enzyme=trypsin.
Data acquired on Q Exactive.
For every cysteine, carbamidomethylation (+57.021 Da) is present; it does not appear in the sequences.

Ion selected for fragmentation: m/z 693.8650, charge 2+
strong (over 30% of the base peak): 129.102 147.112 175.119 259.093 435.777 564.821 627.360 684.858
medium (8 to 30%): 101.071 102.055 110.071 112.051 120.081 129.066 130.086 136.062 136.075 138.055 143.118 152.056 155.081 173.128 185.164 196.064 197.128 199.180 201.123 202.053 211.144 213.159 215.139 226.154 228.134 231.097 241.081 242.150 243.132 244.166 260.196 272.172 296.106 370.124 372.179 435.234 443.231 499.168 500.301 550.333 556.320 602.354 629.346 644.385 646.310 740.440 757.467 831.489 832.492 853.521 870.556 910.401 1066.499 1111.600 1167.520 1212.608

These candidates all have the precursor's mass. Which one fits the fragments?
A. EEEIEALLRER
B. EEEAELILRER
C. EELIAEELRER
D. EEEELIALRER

The answer is EEEELIALRER, option D. Matched b and y ions stand at 7 for A, 6 for B, 6 for C and 10 for D.

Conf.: 0.99
Peak identities:
684.858: p-H2O++
175.119: y1
564.821: y9++
627.360: y5-NH3
435.777: y7++
259.093: b2
241.081: b2-H2O
215.139: EL-CO internal
740.440: y6-NH3
102.055: a1
629.346: y10++
500.301: y8++
243.132: EL internal
1212.608: b10
556.320: y4-NH3
231.097: a2
370.124: b3-H2O
499.168: b4-H2O
853.521: y7-NH3
644.385: y5
757.467: y6
443.231: y3-NH3
1111.600: y9-NH3
372.179: EEL internal
870.556: y7